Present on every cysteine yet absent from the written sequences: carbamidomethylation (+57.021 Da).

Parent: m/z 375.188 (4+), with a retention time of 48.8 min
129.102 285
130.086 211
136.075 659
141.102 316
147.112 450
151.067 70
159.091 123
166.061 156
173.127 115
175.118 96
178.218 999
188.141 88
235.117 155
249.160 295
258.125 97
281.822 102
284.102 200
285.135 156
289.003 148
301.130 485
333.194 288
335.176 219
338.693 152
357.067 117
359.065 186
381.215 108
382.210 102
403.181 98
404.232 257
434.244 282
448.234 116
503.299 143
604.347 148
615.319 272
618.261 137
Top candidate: YHPGYFGK(gg)VGMK (99%)
Chemical formula: C70H100N18O17S
Theoretical neutral mass: 1496.7235 Da
Protein: Large ribosomal subunit protein uL15 (RPL27A, P46776)
Residues: 48-59
Organism: Homo sapiens
Measured neutral mass: 1496.723 Da
Explained peaks:
129.102 285 y1-18
130.086 211 y1-17
136.075 659 imm(Y)
141.102 316 ?
147.112 450 y1
151.067 70 b2(2+)
159.091 123 ?
166.061 156 ?
173.127 115 ?
175.118 96 ?
178.218 999 ?
188.141 88 ?
235.117 155 ?
249.160 295 ?
258.125 97 ?
281.822 102 ?
284.102 200 ?
285.135 156 ?
289.003 148 ?
301.130 485 b2
333.194 288 ?
335.176 219 y3
338.693 152 y5(2+)
357.067 117 ?
359.065 186 ?
381.215 108 ?
382.210 102 ?
403.181 98 ?
404.232 257 ?
434.244 282 y4
448.234 116 ?
503.299 143 ?
604.347 148 ?
615.319 272 ?
618.261 137 b5

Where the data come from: Origin (species): Homo sapiens. Conditions of this sample: strain: HEK293T; material: cells; extract: K-ε-GG ubiquitin remnant peptide enrichment. Proteolysis: trypsin. Spectra were recorded on Orbitrap Fusion Lumos using HCD fragmentation.